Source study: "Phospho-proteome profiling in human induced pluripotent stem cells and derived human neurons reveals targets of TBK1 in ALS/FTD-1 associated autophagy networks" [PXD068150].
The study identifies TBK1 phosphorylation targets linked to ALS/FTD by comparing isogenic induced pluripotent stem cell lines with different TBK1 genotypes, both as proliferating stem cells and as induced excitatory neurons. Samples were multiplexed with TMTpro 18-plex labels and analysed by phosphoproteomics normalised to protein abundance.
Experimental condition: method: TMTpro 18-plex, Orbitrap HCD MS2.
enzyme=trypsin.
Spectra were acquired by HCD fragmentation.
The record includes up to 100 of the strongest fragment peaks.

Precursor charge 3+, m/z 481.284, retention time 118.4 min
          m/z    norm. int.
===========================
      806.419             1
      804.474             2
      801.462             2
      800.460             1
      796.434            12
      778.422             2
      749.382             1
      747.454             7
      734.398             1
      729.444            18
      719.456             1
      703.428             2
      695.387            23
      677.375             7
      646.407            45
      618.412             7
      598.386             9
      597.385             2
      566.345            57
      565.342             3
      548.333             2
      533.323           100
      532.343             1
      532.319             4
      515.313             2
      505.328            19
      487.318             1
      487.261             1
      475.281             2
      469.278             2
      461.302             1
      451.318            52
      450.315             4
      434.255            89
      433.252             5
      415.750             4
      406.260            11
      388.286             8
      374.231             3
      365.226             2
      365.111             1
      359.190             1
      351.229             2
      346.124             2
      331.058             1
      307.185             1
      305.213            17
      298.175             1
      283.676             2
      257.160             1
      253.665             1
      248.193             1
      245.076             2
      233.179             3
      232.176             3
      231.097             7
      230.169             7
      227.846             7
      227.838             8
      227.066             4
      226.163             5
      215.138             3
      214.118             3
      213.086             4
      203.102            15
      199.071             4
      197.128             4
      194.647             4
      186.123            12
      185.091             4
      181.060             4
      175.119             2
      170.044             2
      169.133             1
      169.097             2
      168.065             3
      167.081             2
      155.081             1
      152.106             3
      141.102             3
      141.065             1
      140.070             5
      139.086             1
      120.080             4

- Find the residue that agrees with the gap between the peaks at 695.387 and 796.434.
  Gap 101.047: threonine (T), residue mass 101.048.

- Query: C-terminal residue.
  Lysine, i.e. K.

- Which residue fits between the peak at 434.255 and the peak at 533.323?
  For a gap of 99.068, the match is valine (V), with residue mass 99.068.

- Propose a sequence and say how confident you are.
  1. [+304.2071]-EVLTEDK[+304.2071] (confidence 98%)

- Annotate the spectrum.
  197.128 [int. LT-H2O] | 203.102 [int. TE-CO] | 213.086 [int. TE-H2O] | 215.138 [int. LT] | 226.163 [y1(2+)] | 227.066 [int. ED-H2O] | 231.097 [int. TE] | 245.076 [int. ED] | 283.676 [y2(2+)] | 305.213 [intact tag] | 346.124 [int. TED] | 406.260 [a1] | 434.255 [b1] | 451.318 [y1] | 475.281 [prec-H2O(3+)] | 505.328 [a2] | 515.313 [b2-H2O] | 533.323 [b2] | 548.333 [y2-H2O] | 566.345 [y2] | 618.412 [a3] | 646.407 [b3] | 677.375 [y3-H2O] | 695.387 [y3] | 719.456 [a4] | 729.444 [b4-H2O] | 747.454 [b4] | 778.422 [y4-H2O] | 796.434 [y4]

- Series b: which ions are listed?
  b1, b2, b3 and b4.

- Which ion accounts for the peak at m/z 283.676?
  The ion observed at m/z 283.676 is y2(2+). It represents the last 2 residues (DK), charge 2+.

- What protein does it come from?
  Ubiquitin-like modifier-activating enzyme 1 (UBA1, P22314), residues 437 to 443.

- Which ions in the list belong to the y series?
  y1, y2, y3 and y4.